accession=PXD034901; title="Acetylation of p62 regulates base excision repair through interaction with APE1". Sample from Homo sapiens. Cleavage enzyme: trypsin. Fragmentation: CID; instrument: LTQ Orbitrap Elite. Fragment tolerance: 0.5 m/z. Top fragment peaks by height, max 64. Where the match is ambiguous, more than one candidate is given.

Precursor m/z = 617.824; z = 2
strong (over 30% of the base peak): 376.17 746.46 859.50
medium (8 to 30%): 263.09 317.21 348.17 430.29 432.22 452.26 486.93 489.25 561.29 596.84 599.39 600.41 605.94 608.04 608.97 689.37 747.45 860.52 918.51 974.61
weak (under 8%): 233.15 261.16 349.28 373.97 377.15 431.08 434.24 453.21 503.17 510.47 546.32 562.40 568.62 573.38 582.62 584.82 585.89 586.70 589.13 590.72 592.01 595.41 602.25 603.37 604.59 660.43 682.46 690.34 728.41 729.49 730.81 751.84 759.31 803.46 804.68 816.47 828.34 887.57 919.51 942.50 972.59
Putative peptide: [Formyl]-AYLLGKEDAAR, high, 85%
Modified residues: formylation on the N-terminus | Theoretical neutral mass: 1233.6354 Da | Matched intensity: 67% | Cleavages seen: 7 of 10 | Observed mass: 1233.633 Da
What each peak is: b2 (263.09) | y3 (317.21) | a3 (348.17) | b3 (376.17) | b3 13C (377.15) | y8^2+ (430.29) | y4 (432.22) | y9^2+ (486.93) | b4 (489.25) | b5 (546.32) | y5 (561.29) | y5 13C (562.40) | prec-H2O^2+ (608.97) | y6 (689.37) | y6 13C (690.34) | y7-H2O (728.41) | y7 (746.46) | y7 13C (747.45) | b7 (803.46) | y8 (859.50) | y8 13C (860.52) | b8 (918.51) | b8 13C (919.51) | y9 (972.59)